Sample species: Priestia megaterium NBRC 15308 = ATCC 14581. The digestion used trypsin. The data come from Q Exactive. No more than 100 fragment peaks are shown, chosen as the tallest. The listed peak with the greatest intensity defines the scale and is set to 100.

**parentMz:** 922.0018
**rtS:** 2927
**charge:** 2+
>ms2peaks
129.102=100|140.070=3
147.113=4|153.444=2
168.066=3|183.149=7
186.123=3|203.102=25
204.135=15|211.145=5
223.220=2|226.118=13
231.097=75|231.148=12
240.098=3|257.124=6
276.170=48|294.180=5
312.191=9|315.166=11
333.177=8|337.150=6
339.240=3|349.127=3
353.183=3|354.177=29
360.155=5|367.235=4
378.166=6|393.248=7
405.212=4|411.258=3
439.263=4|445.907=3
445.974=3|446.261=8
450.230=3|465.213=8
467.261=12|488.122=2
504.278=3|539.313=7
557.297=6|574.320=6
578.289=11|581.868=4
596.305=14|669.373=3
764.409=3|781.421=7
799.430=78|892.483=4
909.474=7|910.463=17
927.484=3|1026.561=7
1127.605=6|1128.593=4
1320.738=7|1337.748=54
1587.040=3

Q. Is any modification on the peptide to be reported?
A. No modification to report.

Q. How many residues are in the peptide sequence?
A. Number of residues: 16.

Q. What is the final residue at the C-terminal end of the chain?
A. Lysine (K)

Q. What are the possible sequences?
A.
#1 TEFKPLTVQPQQIEGK (confidence 99%)

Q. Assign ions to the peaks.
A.
- y1-H2O, 129.102
- y1, 147.113
- int. PL-CO, 183.149
- y2-H2O, 186.123
- a2, 203.102
- y2, 204.135
- int. PL, 211.145
- int. QP, 226.118
- b2, 231.097
- int. QQ, 257.124
- int. FK, 276.170
- int. PLT-H2O, 294.180
- int. PLT, 312.191
- y3-H2O, 315.166
- y3, 333.177
- int. KPL, 339.240
- int. QPQ, 354.177
- b3-H2O, 360.155
- b3, 378.166
- int. EFK, 405.212
- int. PLTV, 411.258
- y4, 446.261
- int. PQQI, 467.261
- y5-NH3, 557.297
- y5, 574.320
- int. PQQIE, 596.305
- y12^2, 669.373
- y7-H2O, 781.421
- y7, 799.430
- y8-H2O, 909.474
- y8-NH3, 910.463
- y8, 927.484
- y9, 1026.561
- y10, 1127.605
- y12, 1337.748

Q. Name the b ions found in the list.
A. b2 and b3.

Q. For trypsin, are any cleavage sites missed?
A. No.

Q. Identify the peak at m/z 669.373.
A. m/z 669.373 is identified as y12^2, representing the last 12 residues (PLTVQPQQIEGK), charge 2+.

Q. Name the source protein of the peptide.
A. Cobalt-precorrin-8 methylmutase (cbiC, O87692), residues 5 to 20 (not unique: other genes encoding it, 3).